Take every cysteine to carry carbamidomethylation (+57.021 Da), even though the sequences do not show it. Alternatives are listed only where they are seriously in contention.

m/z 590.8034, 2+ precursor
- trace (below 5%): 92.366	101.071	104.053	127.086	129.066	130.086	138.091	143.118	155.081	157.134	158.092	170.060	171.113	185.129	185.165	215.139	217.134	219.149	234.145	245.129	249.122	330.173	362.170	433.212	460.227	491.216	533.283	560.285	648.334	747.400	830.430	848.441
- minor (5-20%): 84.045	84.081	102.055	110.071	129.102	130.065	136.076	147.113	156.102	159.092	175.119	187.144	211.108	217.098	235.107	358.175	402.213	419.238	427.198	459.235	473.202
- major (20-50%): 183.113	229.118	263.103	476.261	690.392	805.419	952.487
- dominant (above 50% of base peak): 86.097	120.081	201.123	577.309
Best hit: EVFDITGPFR
Certainty: confident
Other possibilities: none in contention
Share of listed intensity explained: 77% | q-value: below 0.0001 | Residues whose order the peaks leave open: E1-V2, P8-F9
Marked peaks:
mz,ion
120.08,immonium F
201.12,a2+
86.10,immonium L/I
577.31,y5+
476.26,y4+
952.49,y8+
690.39,y6+
263.10,internal FD
805.42,y7+
229.12,b2+
175.12,y1+
102.06,a1+
211.11,b2-H2O+
84.05,immonium E-H2O
473.20,b4-H2O+
235.11,internal FD-CO
459.24,y4-NH3+
419.24,y3+
402.21,y3-NH3+
358.18,b3-H2O+
187.14,internal IT-CO
560.29,y5-NH3+
215.14,internal IT
217.13,internal PF-CO
155.08,internal GP
362.17,internal VFD
245.13,internal PF
491.22,b4+
127.09,internal GP-CO
158.09,y1-NH3+

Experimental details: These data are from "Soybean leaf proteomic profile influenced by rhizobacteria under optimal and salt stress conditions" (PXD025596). Sample: Glycine max. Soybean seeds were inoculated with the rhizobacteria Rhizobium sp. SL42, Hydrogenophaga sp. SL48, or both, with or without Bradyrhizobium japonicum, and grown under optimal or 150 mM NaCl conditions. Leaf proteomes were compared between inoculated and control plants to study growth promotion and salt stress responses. Experimental condition: material: leaf; setting: growth chamber, vermiculite; time: 28 days after planting. Digestion was done with trypsin. The instrument was Q Exactive HF.